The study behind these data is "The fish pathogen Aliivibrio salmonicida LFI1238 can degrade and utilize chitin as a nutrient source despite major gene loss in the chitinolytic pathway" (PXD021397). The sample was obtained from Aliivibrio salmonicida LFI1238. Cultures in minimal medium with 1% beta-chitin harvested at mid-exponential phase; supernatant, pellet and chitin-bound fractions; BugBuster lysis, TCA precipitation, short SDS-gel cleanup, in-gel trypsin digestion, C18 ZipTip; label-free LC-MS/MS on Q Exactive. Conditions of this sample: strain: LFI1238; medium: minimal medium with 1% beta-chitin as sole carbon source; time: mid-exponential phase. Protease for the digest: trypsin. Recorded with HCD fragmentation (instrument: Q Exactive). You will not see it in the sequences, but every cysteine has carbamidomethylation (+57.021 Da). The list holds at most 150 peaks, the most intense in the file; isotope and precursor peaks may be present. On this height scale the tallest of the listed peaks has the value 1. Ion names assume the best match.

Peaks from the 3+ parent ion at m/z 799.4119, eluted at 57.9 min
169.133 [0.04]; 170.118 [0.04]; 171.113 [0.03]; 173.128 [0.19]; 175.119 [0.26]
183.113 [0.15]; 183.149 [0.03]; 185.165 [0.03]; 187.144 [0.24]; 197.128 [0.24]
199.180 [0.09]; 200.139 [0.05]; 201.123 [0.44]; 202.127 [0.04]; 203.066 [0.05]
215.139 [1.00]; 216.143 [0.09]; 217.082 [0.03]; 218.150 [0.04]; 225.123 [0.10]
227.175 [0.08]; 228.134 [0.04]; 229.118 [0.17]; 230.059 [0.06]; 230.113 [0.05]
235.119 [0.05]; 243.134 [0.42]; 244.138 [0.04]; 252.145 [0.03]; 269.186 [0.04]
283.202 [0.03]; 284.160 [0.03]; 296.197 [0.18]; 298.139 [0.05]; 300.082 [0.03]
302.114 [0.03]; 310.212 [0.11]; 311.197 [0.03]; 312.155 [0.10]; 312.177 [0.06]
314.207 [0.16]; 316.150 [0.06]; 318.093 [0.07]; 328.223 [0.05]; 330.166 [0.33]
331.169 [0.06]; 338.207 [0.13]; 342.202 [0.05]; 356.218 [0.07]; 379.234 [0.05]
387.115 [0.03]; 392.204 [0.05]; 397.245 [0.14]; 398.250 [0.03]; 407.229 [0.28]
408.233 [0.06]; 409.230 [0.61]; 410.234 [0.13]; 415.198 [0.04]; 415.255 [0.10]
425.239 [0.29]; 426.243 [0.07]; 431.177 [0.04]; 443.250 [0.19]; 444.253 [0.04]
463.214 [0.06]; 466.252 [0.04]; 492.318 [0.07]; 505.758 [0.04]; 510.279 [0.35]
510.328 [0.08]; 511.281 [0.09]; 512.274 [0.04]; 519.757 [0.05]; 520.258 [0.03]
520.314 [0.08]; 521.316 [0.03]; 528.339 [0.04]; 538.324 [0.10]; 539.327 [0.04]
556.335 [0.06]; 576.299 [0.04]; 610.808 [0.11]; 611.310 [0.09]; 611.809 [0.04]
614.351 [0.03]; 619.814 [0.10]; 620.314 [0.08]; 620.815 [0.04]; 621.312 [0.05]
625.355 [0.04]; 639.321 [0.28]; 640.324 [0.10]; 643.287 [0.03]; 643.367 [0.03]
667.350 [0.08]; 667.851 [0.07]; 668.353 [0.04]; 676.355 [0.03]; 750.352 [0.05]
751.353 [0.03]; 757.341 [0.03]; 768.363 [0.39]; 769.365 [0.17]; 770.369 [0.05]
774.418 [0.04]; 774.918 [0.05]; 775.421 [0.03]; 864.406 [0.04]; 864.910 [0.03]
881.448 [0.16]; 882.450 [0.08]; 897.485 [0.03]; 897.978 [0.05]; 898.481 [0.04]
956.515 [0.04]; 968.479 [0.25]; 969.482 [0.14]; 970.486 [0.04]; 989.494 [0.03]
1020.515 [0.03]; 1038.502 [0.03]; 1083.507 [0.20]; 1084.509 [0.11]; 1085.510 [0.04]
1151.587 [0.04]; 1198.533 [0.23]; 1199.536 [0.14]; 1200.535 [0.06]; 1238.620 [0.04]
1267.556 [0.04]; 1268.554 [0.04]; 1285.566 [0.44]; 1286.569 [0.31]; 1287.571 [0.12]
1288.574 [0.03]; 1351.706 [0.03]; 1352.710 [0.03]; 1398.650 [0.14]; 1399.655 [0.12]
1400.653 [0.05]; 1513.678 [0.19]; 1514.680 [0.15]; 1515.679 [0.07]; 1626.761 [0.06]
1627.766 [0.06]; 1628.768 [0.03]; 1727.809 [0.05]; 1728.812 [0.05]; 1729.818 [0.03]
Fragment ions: 173.128 [int(LS-CO)] | 175.119 [y_1] | 183.113 [int(LS-H2O)] | 199.180 [int(IL-CO)] | 201.123 [int(LS)] | 202.127 [int(LS) isotope] | 203.066 [int(SD)] | 215.139 [a_2] | 216.143 [a_2 isotope] | 225.123 [b_2-H2O] | 227.175 [int(IL)] | 229.118 [int(LD)] | 235.119 [int(PH)] | 243.134 [b_2] | 244.138 [b_2 isotope] | 296.197 [int(ILS-H2O)] | 298.139 [int(DLS-H2O)] | 300.082 [int(SDD-H2O)] | 312.155 [int(TLD-H2O)] | 312.177 [y_2] | 314.207 [int(ILS)] | 316.150 [int(DLS)] | 318.093 [int(SDD)] | 328.223 [a_3] | 330.166 [int(TLD)] | 331.169 [int(TLD) isotope] | 338.207 [b_3-H2O] | 342.202 [int(LDL)] | 356.218 [b_3] | 392.204 [y_3-NH3] | 409.230 [y_3] | 410.234 [y_3 isotope] | 415.255 [a_4] | 425.239 [b_4-H2O] | 426.243 [b_4-H2O isotope] | 431.177 [int(DLSD)] | 443.250 [b_4] | 444.253 [b_4 isotope] | 510.279 [y_4] | 511.281 [y_4 isotope] | 528.339 [a_5] | 538.324 [b_5-H2O] | 539.327 [b_5-H2O isotope] | 556.335 [b_5] | 639.321 [y_5] | 640.324 [y_5 isotope] | 643.287 [y_11 2+] | 750.352 [y_6-H2O] | 751.353 [y_6-H2O isotope] | 757.341 [y_13 2+] | 768.363 [y_6] | 769.365 [y_6 isotope] | 770.369 [y_6 2nd isotope] | 864.406 [y_15 2+] | 864.910 [y_15 2+ isotope] | 881.448 [y_7] | 882.450 [y_7 isotope] | 968.479 [y_8] | 969.482 [y_8 isotope] | 970.486 [y_8 2nd isotope] | 1083.507 [y_9] | 1084.509 [y_9 isotope] | 1085.510 [y_9 2nd isotope] | 1198.533 [y_10] | 1199.536 [y_10 isotope] | 1200.535 [y_10 2nd isotope] | 1267.556 [y_11-H2O] | 1268.554 [y_11-H2O isotope] | 1285.566 [y_11] | 1286.569 [y_11 isotope] | 1287.571 [y_11 2nd isotope] | 1288.574 [y_11 3rd isotope] | 1398.650 [y_12] | 1399.655 [y_12 isotope] | 1400.653 [y_12 2nd isotope] | 1513.678 [y_13] | 1514.680 [y_13 isotope] | 1515.679 [y_13 2nd isotope] | 1626.761 [y_14] | 1627.766 [y_14 isotope] | 1628.768 [y_14 2nd isotope] | 1727.809 [y_15] | 1728.812 [y_15 isotope] | 1729.818 [y_15 2nd isotope]
Ranking:
  EILSLLTLDLSDDSLEETPHR	secure, 99%
Formula: C103H170N26O39
Monoisotopic mass: 2395.2118 Da
Error: +0.8 ppm
Intensity explained: 75%
Bond coverage: 19 of 20
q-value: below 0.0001
Protein match: GTP cyclohydrolase 1 (folE, B6EGN8)
Position in protein: 44-64
Measured neutral mass: 2395.214 Da
Residues whose order the peaks leave open: E1-I2